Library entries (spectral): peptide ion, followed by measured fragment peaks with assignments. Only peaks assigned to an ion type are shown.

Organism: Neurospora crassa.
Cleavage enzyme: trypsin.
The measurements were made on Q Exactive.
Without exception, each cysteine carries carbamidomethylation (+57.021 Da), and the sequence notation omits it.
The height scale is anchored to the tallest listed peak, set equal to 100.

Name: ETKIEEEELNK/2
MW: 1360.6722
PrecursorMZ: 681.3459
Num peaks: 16
102.06 6 a1+
129.10 100 y1-H2O+
130.09 7 y1-NH3+
147.11 13 y1+
244.13 6 y2-NH3+
261.15 18 y2+
341.18 8 b3-H2O+
374.24 10 y3+
388.13 3 internal EEE
454.27 13 b4-H2O+
472.28 3 b4+
632.32 6 y5+
672.33 8 parent-H2O++
761.36 6 y6+
890.41 18 y7+
1003.49 15 y8+
Chance of being right: 0.99

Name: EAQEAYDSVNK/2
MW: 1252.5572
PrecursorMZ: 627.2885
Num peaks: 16
101.07 40 imm Q
129.10 100 y1-H2O+
130.09 13 y1-NH3+
136.08 26 imm Y
147.11 23 y1+
173.09 16 a2+
183.08 21 b2-H2O+
244.13 11 y2-NH3+
261.16 33 y2+
311.13 33 b3-H2O+
440.17 11 b4-H2O+
447.25 20 y4+
562.28 23 y5+
725.34 23 y6+
796.38 21 y7+
925.41 11 y8+
Chance of being right: 0.99

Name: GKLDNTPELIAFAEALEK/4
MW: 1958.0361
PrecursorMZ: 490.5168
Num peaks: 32
102.06 11 imm E
120.08 100 imm F
129.10 29 y1-H2O+
130.09 7 y1-NH3+
147.11 18 y1+
157.13 8 internal IA-CO
173.09 7 internal AE-CO
185.13 8 internal IA
186.12 8 b2+
191.12 7 internal AF-CO
199.11 9 b4-NH3++
201.09 11 internal AE
201.12 17 internal LD-CO
215.14 7 internal EL-CO
219.11 6 internal AF
227.10 20 internal PE
229.12 7 internal LD
243.13 7 internal EL
258.15 14 y2-H2O+
272.12 9 internal AEA
276.15 9 y2+
340.18 14 internal PEL
389.24 9 y3+
460.28 16 y4+
528.28 6 b5+
589.32 15 y5+
660.35 17 y6+
807.42 6 y7+
855.41 7 b8+
878.46 8 y8+
950.49 6 b9-H2O+
968.50 6 b9+
Chance of being right: 0.99